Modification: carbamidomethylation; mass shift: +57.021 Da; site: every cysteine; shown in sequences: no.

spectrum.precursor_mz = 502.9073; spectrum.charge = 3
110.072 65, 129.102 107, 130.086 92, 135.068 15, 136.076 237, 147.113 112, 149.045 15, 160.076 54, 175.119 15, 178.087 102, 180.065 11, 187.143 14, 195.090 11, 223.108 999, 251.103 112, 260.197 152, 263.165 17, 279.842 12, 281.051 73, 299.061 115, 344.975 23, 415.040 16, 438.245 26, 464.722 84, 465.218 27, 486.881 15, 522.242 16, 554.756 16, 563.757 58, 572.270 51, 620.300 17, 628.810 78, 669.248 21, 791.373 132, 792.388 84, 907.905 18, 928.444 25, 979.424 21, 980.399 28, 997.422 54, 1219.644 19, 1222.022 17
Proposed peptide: SYITNHGSEEQ(deam)IK (prob. 0.99)
PTMs: deamidation on Q11
Monoisotopic mass: 1505.6998 Da
Mass error: +0.2 ppm
Share of listed intensity explained: 73%
Bonds covered: 6 of 12
Taxon: Homo sapiens
Fragment matches: 110.072 [imm(H)], 129.102 [y1-H2O], 130.086 [y1-NH3], 136.076 [imm(Y)], 147.113 [y1], 223.108 [a2], 251.103 [b2], 260.197 [y2], 464.722 [y8(2+)], 563.757 [y10-NH3(2+)], 572.270 [y10(2+)], 620.300 [y11-NH3(2+)], 628.810 [y11(2+)], 791.373 [y7], 928.444 [y8]

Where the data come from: Species of origin: Homo sapiens. The method of fragmentation was HCD.